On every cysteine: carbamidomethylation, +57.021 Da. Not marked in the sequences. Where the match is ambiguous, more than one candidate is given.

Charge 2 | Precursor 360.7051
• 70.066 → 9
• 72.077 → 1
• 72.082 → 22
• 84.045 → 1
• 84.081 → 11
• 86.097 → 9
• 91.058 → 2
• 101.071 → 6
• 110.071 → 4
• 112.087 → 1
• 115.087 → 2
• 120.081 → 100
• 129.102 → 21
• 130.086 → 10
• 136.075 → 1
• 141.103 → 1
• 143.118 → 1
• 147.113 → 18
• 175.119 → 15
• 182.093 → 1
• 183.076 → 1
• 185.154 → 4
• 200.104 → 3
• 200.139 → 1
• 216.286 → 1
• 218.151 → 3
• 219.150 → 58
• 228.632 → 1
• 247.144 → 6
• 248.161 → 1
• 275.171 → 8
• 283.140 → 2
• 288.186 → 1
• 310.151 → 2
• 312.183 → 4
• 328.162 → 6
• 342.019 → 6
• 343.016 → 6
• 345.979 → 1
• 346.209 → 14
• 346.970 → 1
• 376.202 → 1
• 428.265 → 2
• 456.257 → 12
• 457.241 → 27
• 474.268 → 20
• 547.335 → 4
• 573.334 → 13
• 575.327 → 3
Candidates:
1. FVQAGAK: near certain, 99%
Mass error: -1.4 ppm | Cleavages seen: 6 of 6 | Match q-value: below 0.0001 | Protein match: 3-hydroxyacyl-CoA dehydrogenase (FRAAL3974, Q0RIQ1) | Location: 4-10 | Taxon: Frankia alni | Stretches of unproven order: none
Annotation:
| m/z | ion |
|---|---|
| 72.08 | imm V |
| 84.05 | imm Q-NH3 |
| 84.08 | imm K-NH3 |
| 101.07 | imm Q |
| 120.08 | imm F |
| 129.10 | y1-H2O |
| 130.09 | y1-NH3 |
| 147.11 | y1 |
| 200.10 | internal QA |
| 200.14 | y2-H2O |
| 218.15 | y2 |
| 219.15 | a2 |
| 247.14 | b2 |
| 275.17 | y3 |
| 328.16 | internal QAGA |
| 346.21 | y4 |
| 457.24 | y5-NH3 |
| 474.27 | y5 |
| 573.33 | y6 |

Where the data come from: The sample is from Frankia alni ACN14a. Experimental condition: strain: ACN14a. Digestion was done with trypsin. Source instrument: Q Exactive.